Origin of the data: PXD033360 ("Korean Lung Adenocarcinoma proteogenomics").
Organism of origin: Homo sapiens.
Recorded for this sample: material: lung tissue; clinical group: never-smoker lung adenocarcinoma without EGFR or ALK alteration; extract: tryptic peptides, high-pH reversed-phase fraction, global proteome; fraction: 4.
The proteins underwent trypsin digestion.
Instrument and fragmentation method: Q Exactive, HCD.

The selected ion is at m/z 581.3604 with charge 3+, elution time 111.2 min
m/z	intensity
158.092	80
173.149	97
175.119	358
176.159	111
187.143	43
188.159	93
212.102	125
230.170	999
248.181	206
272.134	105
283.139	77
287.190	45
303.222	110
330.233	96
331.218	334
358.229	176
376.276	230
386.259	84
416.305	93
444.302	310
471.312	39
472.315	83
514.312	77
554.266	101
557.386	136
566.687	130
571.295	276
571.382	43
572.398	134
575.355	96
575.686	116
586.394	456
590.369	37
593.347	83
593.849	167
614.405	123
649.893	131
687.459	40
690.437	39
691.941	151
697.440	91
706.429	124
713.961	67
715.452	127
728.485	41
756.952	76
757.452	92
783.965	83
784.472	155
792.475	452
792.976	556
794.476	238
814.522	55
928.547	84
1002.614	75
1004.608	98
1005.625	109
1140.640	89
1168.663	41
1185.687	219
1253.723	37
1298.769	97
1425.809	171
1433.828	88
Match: (+229.16)-TILGTVK(+229.16)PNANR (high)
Share of listed intensity explained: 57%; Backbone bonds with an ion: 9 of 11; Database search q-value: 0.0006; Organism: Homo sapiens; Measured neutral mass: 1741.059 Da; Specificity: one end was not made by the enzyme; Order not fixed by the main ion series: P8-N9, A10-N11
Matched peaks: {"158.092": "y1-NH3", "175.119": "y1", "212.102": "PN internal", "230.170": "intact tag", "272.134": "y2-NH3", "283.139": "PNA internal", "303.222": "a1", "331.218": "b1", "416.305": "a2", "444.302": "b2", "514.312": "y7²⁺", "554.266": "y5-NH3", "557.386": "b3", "571.295": "y5", "575.355": "p-H2O³⁺", "575.686": "p-NH3³⁺", "586.394": "b7²⁺", "593.347": "y9²⁺", "614.405": "b4", "649.893": "y10²⁺", "687.459": "a5", "691.941": "b9²⁺", "697.440": "b5-H2O", "706.429": "y11²⁺", "715.452": "b5", "784.472": "b11²⁺", "814.522": "b6", "928.547": "y6", "1168.663": "y9-NH3", "1185.687": "y9", "1298.769": "y10"}